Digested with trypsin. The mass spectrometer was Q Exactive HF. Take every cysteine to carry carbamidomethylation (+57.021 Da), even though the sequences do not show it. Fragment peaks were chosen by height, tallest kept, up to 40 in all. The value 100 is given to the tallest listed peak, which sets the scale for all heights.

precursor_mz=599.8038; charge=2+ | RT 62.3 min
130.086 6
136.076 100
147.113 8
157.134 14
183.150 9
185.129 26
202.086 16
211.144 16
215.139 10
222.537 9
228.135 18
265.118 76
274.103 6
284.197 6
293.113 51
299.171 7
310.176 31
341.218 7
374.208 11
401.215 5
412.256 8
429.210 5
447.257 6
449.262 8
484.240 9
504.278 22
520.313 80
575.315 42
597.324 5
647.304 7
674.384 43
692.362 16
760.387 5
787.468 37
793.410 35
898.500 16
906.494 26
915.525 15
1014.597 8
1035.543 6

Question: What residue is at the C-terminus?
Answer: Lysine (K).

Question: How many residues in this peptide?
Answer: 10 residues long.

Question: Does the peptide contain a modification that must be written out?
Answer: No, there is none to report.

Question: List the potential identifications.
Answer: YEITGDPLYK
Confidence: 99%
Could also be: none in contention

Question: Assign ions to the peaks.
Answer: 130.086 = y1-17, 136.076 = imm(Y), 147.113 = y1, 183.150 = int. PL-28, 211.144 = int. PL, 215.139 = int. IT, 265.118 = a2, 274.103 = int. TGD, 293.113 = b2, 310.176 = y2, 374.208 = int. PLY, 520.313 = y4, 692.362 = y6, 793.410 = y7, 906.494 = y8, 1035.543 = y9
Looks chimeric with: LAVQLVAGGSGVK/2 at m/z 599.86, with 185.129 = b2, 284.197 = b3, 412.256 = b4, 447.257 = y5, 504.278 = y6, 575.315 = y7, 674.384 = y8, 787.468 = y9, 915.525 = y10, 1014.597 = y11